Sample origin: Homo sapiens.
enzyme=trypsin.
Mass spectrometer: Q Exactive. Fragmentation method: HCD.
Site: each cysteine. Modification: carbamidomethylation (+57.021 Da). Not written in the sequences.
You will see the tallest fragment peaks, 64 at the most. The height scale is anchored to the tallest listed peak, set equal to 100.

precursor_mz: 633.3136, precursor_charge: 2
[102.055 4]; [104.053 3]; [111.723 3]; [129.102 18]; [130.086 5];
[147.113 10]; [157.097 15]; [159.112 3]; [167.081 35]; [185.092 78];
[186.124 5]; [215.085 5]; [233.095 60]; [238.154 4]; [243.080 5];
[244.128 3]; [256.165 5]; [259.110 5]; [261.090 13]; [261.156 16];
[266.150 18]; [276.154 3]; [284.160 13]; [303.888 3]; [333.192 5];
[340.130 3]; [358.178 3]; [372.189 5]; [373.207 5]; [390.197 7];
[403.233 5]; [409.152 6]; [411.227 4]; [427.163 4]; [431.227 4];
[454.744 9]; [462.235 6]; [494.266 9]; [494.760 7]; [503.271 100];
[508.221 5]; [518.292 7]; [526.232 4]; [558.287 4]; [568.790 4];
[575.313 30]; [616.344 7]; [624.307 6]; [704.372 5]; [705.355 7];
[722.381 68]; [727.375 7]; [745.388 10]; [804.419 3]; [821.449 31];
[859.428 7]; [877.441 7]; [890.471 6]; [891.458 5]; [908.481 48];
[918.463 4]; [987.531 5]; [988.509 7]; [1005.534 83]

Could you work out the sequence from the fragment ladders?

The 2+ precursor at m/z 633.3136 corresponds to a neutral mass of 1264.613 Da.

The y series goes from the C-terminus, and its starting value is water plus a proton (19.018):
y1 147.113: +128.095 = K
y2 261.156: +114.043 = N
y3 390.197: +129.041 = E
y4 518.292: +128.095 = K
y5 575.313: +57.021 = G
y6 722.381: +147.068 = F
y7 821.449: +99.068 = V
y8 908.481: +87.032 = S
y9 1005.534: +97.053 = P
Step from the final y ion to the whole peptide (MH+): 260.09 = perhaps E + M (order unknown)

From these steps alone: [gap 260.09]PSVFGKENK.

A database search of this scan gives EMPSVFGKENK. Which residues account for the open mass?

EM accounts for the 260.09 gap (calc. 260.083).
Total: 1264.612 Da calculated, 1264.613 Da from the precursor.

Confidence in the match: firm, 99%
Assigned peaks: a1 (102.055), imm M (104.053), y1-H2O (129.102), y1-NH3 (130.086), y1 (147.113), PS-CO internal (157.097), PS-H2O internal (167.081), PS internal (185.092), GK internal (186.124), a2 (233.095), b2-H2O (243.080), y2-NH3 (244.128), b2 (261.090), y2 (261.156), PSV-H2O internal (266.150), PSV internal (284.160), FGK internal (333.192), b3-H2O (340.130), y3-H2O (372.189), y3 (390.197), y7 2+ (411.227), b4-H2O (427.163), PSVF internal (431.227), y8 2+ (454.744), FGKE internal (462.235), y9-H2O 2+ (494.266), y9-NH3 2+ (494.760), y9 2+ (503.271), y4 (518.292), b5-H2O (526.232), y5-NH3 (558.287), y10 2+ (568.790), y5 (575.313), PSVFGK internal (616.344), precursor-H2O 2+ (624.307), y6-H2O (704.372), y6-NH3 (705.355), y6 (722.381), y7-NH3 (804.419), y7 (821.449), y8-H2O (890.471), y8-NH3 (891.458), y8 (908.481), y9-H2O (987.531), y9-NH3 (988.509), y9 (1005.534)